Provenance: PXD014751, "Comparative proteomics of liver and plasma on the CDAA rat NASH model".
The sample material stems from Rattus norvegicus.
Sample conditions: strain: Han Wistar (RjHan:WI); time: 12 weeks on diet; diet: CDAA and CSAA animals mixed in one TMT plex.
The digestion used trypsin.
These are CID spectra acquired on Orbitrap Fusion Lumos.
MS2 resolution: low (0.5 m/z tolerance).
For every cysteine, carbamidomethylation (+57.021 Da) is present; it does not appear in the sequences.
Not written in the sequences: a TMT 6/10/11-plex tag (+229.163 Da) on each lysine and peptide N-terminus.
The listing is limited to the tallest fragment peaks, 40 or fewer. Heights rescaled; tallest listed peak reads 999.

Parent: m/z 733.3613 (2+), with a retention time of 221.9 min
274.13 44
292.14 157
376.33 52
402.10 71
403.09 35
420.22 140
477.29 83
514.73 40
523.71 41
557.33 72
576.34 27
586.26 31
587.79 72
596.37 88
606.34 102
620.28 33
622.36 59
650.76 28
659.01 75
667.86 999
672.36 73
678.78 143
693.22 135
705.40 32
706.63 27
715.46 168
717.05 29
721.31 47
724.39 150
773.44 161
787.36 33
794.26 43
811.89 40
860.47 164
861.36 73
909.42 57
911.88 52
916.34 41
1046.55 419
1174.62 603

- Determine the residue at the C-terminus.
  Leucine or isoleucine (L/I)

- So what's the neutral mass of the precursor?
  Using (m/z − 1.00728) × 2, the mass is 1464.708 Da.

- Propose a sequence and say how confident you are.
  1. LDVDTSWQCL (prob. 99%)

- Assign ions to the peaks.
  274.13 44 y2-H2O
292.14 157 y2
376.33 52 unknown
402.10 71 y3-H2O
403.09 35 unknown
420.22 140 y3
477.29 83 unknown
514.73 40 unknown
523.71 41 unknown
557.33 72 b3
576.34 27 unknown
586.26 31 unknown
587.79 72 unknown
596.37 88 unknown
606.34 102 y4
620.28 33 unknown
622.36 59 unknown
650.76 28 unknown
659.01 75 unknown
667.86 999 unknown
672.36 73 b4
678.78 143 unknown
693.22 135 y5
705.40 32 unknown
706.63 27 unknown
715.46 168 unknown
717.05 29 unknown
721.31 47 unknown
724.39 150 precursor-H2O^2
773.44 161 b5
787.36 33 unknown
794.26 43 y6
811.89 40 unknown
860.47 164 b6
861.36 73 b6 M+1
909.42 57 y7
911.88 52 unknown
916.34 41 unknown
1046.55 419 b7
1174.62 603 b8

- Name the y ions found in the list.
  y2, y3, y4, y5, y6 and y7.

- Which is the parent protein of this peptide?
  4-trimethylaminobutyraldehyde dehydrogenase (Aldh9a1, Q9JLJ3), residues 108 to 117.

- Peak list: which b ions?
  b3, b4, b5, b6, b7 and b8.